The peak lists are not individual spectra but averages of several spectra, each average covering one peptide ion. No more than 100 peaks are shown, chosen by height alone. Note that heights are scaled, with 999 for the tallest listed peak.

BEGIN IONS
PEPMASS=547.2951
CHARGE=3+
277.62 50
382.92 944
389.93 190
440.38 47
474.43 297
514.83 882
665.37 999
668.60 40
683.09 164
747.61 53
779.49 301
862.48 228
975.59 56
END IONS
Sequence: KKDS(+79.97)LPIIFLEEK (0.90)
Modified residues: phosphorylation on S4
Elemental formula: C73H123N16O24P
Explained intensity: 83%
Stretches of unproven order: K1-I7, F9-E11, E12-K13
Annotated peaks:
665.37	y5
382.92	b7-H3PO4²⁺
514.83	p-H3PO4³⁺
862.48	b7
389.93	y6²⁺
683.09	b11²⁺
975.59	b8
277.62	b5-H3PO4²⁺

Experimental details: The sample was sourced from Plasmodium falciparum. For these spectra the fragmentation method was CID. Fragments were measured at unit resolution, so match them within 0.5 m/z.